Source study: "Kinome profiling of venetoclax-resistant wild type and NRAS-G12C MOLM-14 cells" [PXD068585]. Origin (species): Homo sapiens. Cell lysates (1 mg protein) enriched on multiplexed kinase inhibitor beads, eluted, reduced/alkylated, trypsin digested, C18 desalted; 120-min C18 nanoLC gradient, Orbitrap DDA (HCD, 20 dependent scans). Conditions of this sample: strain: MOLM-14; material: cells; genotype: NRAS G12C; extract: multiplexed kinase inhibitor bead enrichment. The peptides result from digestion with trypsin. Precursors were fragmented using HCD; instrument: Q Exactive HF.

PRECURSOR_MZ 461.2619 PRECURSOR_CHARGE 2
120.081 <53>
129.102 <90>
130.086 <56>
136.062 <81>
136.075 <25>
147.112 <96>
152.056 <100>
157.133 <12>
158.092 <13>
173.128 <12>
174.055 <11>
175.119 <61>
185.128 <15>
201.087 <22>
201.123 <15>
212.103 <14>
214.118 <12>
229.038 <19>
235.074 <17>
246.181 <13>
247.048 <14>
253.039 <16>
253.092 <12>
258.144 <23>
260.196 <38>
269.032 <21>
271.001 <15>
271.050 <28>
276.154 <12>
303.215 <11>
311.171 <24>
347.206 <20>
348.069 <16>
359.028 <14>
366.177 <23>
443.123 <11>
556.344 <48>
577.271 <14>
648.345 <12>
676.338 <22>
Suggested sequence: LDHPNVVK, 0.99
PTMs: none
Molecular formula: C41H68N12O12
Calculated monoisotopic mass: 920.5080 Da
Mass error: +1.4 ppm
Matched intensity: 38%
Backbone bonds with an ion: 5 of 7
From protein: Calcium/calmodulin-dependent protein kinase kinase 2 (CAMKK2, Q96RR4)
Protein positions: 243-250
Observed mass: 920.509 Da
Stretches of unproven order: L1-D2, P4-N5
Peak identities: 129.102 -> y1-H2O, 130.086 -> y1-NH3, 147.112 -> y1, 201.123 -> a2, 246.181 -> y2, 311.171 -> internal PNV, 347.206 -> y6++, 366.177 -> b3, 556.344 -> y5, 577.271 -> b5, 648.345 -> a6, 676.338 -> b6